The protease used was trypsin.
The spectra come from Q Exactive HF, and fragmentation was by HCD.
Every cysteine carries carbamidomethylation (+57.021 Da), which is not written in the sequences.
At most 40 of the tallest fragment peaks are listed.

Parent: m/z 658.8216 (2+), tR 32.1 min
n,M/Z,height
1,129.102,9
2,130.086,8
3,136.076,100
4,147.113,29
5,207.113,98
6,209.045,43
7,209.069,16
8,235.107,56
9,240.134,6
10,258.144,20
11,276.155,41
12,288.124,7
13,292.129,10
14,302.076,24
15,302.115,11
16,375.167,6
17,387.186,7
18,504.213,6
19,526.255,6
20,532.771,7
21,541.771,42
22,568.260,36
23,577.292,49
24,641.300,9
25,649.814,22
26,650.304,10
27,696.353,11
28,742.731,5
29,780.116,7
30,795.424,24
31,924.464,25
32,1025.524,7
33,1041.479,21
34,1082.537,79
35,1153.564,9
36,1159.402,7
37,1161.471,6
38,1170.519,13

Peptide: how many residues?
Number of residues: 11.

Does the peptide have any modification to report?
No, nothing to report.

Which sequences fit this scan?
YAGTEVKYEEK
How sure: 99%

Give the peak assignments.
y1-H2O 129.102, y1-NH3 130.086, imm Y 136.076, y1 147.113, a2 207.113, b2 235.107, y2-H2O 258.144, y2 276.155, b3 292.129, b4-H2O 375.167, y3-H2O 387.186, b5-H2O 504.213, y9-H2O 2+ 532.771, y9 2+ 541.771, y4 568.260, y10 2+ 577.292, p-H2O 2+ 649.814, p-NH3 2+ 650.304, y5 696.353, y6 795.424, y7 924.464, y8 1025.524, b9 1041.479, y9 1082.537, y10 1153.564, b10 1170.519

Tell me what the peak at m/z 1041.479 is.
m/z 1041.479 = b9; the first 9 residues (YAGTEVKYE), charge 1+.

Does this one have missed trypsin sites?
Cleavage did not occur after K7; the total is 1.

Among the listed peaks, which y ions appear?
y1, y2, y4, y5, y6, y7, y8, y9 and y10.

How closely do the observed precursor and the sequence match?
Computed m/z 658.8221, giving -0.7 ppm error.